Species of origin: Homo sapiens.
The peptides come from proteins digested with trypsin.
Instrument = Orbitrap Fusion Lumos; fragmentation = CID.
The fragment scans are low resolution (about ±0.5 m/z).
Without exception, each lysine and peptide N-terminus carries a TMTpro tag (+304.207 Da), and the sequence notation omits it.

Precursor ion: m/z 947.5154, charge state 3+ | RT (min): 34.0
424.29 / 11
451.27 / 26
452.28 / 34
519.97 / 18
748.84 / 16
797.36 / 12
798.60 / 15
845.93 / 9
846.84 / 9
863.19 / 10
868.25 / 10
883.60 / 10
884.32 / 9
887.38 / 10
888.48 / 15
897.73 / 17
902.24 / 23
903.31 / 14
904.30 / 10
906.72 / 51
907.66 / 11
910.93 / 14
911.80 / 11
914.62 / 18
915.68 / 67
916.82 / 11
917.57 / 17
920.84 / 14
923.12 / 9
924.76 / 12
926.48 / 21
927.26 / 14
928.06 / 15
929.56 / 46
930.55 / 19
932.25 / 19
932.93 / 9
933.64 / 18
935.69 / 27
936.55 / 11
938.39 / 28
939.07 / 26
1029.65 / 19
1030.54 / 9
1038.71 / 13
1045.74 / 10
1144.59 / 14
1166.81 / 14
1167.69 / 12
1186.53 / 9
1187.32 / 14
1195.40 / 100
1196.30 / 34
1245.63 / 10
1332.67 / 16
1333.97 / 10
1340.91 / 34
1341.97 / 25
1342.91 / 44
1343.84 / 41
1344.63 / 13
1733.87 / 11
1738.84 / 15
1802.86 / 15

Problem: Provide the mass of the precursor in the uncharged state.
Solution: 2839.524 Da. Working: subtract the proton mass 1.00728 from the m/z, then multiply by 3.

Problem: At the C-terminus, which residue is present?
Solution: Lysine (K)

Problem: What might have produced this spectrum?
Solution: FPGKPPTYVTDNGYEDK - 99%

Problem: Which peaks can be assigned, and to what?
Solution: y1 (451.27), y5 (915.68), y6 (1029.65), y7 (1144.59), y8 (1245.63), y13 (1802.86), y13²⁺ (902.24), y16²⁺ (1195.40), y16³⁺ (797.36), b1 (452.28), b4 (1038.71), b4²⁺ (519.97), b7 (1333.97), b9²⁺ (798.60), b11²⁺ (906.72), a1 (424.29), y5 isotope (916.82), y6 isotope (1030.54)

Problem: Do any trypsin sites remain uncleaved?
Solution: Count: 0.

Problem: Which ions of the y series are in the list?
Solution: y1, y5, y6, y7, y8, y13 and y16.